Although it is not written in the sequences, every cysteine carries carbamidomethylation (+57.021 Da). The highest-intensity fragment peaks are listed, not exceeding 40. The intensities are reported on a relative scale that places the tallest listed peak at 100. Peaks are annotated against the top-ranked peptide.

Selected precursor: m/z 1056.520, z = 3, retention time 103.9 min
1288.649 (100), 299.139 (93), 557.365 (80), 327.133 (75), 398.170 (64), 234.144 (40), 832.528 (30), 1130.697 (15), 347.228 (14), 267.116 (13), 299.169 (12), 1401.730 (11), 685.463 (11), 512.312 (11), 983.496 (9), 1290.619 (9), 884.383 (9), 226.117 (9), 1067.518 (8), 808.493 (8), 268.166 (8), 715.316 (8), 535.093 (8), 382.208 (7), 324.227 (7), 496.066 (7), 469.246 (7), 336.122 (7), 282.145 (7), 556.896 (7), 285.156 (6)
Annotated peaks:
  299.139 a2
  557.365 y5
  327.133 b2
  398.170 b3
  234.144 y2
  832.528 y7
  1130.697 y10
  347.228 y3
  299.169 internal GQI
  685.463 y6
  324.227 internal PII
Likeliest peptide: YYAVN(+0.98)FPMRDGIDDESYGQIFKPIISK
Confidence: 80%
Other possibilities: YYAVNFPMRDGIDDESYGQIFKPIISK isolated at M+1 (confidence 10%)
The 1 Da shift has two readings: isotope or deamidation.
Source protein: Histone deacetylase 2 (HDAC2, Q92769) | Organism: Homo sapiens | Observed mass: 3166.538 Da

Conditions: The specimen is from Homo sapiens. Recorded for this sample: material: cultured cells; fraction: HILIC fraction 14. Peptides were produced with trypsin as the protease. Tandem mass spectra were obtained by HCD.